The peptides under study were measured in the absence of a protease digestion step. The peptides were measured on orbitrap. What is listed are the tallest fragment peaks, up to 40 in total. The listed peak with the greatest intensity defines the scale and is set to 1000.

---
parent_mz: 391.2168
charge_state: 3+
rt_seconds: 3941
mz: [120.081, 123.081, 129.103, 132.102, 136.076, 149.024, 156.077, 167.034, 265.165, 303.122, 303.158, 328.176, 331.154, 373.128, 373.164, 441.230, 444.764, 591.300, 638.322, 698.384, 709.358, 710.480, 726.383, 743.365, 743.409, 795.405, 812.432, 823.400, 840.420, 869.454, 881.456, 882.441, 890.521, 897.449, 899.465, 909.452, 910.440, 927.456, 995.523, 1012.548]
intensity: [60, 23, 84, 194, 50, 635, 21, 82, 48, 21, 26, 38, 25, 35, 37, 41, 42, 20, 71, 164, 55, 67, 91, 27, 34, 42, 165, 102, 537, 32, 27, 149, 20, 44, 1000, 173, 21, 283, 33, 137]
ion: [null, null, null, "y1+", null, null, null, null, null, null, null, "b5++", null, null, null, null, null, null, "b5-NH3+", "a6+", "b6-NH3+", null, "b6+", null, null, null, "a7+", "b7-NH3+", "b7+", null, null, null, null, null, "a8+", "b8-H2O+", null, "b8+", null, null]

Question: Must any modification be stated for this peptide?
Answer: None to report.

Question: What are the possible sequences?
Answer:
#1 RPRMNANSLL: 99%

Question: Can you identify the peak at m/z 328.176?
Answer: m/z 328.176 is identified as b5++, representing the first 5 residues (RPRMN), charge 2+.

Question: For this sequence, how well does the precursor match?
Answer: That is an error of -0.5 ppm, since the calculated m/z is 391.2170.